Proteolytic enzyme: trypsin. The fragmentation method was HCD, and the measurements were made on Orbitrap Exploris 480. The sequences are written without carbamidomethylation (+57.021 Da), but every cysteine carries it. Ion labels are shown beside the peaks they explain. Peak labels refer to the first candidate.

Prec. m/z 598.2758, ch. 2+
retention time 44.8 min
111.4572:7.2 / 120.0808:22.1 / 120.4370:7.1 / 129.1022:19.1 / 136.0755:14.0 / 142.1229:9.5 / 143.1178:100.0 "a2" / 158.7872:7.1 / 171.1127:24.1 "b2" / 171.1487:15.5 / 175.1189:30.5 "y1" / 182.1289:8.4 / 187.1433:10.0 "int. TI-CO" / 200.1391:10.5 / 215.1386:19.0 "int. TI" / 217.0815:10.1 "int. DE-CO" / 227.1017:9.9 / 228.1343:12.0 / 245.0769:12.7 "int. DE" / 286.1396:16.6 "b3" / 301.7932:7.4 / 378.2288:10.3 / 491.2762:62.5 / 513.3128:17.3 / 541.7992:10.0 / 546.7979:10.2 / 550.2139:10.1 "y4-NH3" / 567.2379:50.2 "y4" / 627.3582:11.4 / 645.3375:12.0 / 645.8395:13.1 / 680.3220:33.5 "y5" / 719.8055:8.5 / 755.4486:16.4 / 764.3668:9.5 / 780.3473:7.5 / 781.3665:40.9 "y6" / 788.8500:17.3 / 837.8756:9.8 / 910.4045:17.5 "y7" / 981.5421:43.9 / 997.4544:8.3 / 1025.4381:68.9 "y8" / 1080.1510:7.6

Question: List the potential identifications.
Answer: {"GIDETICTMR": 0.99}

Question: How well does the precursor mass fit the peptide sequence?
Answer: The theoretical m/z is 598.2759, which gives an error of -0.2 ppm.